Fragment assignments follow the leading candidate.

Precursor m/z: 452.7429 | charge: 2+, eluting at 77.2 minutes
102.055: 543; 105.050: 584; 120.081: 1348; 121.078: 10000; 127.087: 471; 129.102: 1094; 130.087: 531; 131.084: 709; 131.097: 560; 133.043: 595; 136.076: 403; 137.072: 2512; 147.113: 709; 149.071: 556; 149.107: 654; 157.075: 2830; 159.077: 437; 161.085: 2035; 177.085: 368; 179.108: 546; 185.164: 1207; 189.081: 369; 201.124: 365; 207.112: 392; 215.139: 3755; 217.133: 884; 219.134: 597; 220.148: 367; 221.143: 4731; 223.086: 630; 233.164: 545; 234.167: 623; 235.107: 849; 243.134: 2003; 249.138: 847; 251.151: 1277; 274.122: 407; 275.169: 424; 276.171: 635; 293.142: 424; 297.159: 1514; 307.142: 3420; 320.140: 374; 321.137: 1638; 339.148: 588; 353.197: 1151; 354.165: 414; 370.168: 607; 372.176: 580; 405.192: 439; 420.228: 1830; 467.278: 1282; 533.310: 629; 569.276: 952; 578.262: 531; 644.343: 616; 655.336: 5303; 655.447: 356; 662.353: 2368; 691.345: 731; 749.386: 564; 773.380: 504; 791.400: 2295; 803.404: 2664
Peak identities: [(102.055, "immonium E"), (129.102, "y1-H2O"), (130.087, "y1-NH3"), (133.043, "immonium C(cam)"), (147.113, "y1"), (215.139, "a2"), (243.134, "b2"), (307.142, "y2"), (354.165, "b3-H2O"), (372.176, "b3"), (420.228, "y3"), (533.310, "y4"), (644.343, "y5-H2O"), (662.353, "y5"), (773.380, "y6-H2O"), (791.400, "y6")]
Candidate: IEEILC[Carbamidomethyl]K, probability 0.99
PTMs: carbamidomethylation on C6 | Precursor error: -2.5 ppm | Organism: Physcomitrium patens | Precursor neutral mass: 903.471 Da

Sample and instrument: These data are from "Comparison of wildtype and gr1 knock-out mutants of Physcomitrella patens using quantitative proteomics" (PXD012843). Organism: Physcomitrium patens. Conditions of this sample: material: protonema; treatment: low light; mixed genotypes: wild type background (plastid roGFP2 sensor line) and gr1 knockout. Protein digestion was performed with trypsin. The mass spectrometer used was Q Exactive, with HCD as the fragmentation method.